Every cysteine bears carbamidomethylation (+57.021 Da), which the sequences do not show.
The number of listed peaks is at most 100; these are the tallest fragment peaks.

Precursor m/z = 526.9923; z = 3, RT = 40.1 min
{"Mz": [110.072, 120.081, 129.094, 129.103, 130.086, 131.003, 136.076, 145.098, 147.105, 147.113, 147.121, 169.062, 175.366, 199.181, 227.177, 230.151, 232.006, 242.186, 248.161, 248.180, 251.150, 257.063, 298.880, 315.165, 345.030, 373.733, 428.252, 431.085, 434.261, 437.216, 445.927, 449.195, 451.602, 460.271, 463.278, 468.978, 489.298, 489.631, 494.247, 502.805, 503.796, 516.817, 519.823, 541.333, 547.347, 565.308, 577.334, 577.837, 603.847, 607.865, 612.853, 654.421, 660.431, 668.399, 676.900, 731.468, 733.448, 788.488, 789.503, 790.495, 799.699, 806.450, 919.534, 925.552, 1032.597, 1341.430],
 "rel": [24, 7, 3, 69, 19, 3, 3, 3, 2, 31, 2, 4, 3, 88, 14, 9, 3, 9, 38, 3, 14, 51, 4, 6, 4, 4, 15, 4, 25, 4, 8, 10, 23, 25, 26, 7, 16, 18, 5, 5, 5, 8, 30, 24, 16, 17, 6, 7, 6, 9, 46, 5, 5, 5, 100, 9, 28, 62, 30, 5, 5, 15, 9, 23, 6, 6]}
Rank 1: LLKADLHGAIISVTK (confidence 0.99)
Chemical formula: C72H127N19O20 | Intensity explained: 79% | Cleavages seen: 13 of 14 | Protein match: Ribonuclease P protein subunit p29 (POP4, O95707) | Organism: Homo sapiens
Ions assigned: immonium H = 110.072; y(1)-H2O = 129.103; y(1)-NH3 = 130.086; y(1) = 147.113; a(2) = 199.181; b(2) = 227.177; y(2)-H2O = 230.151; int. LK = 242.186; y(2) = 248.161; int. LH = 251.150; int. KAD = 315.165; int. LKAD = 428.252; y(4) = 434.261; int. ADLH = 437.216; y(13)^3 = 451.602; b(9)^2 = 460.271; y(9)^2 = 463.278; y(14)^3 = 489.298; y(14)^3+i = 489.631; b(10)^2 = 516.817; y(10)^2 = 519.823; b(5) = 541.333; y(5) = 547.347; y(11)^2 = 577.334; y(11)^2+i = 577.837; y(12)-H2O^2 = 603.847; b(12)-H2O^2 = 607.865; y(12)^2 = 612.853; b(6) = 654.421; y(6) = 660.431; y(13)^2 = 676.900; y(7) = 731.468; y(14)^2 = 733.448; y(8) = 788.488; b(9) = 919.534; y(9) = 925.552

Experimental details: Organism: Homo sapiens. Proteins were proteolysed with trypsin. The experiment used HCD for fragmentation.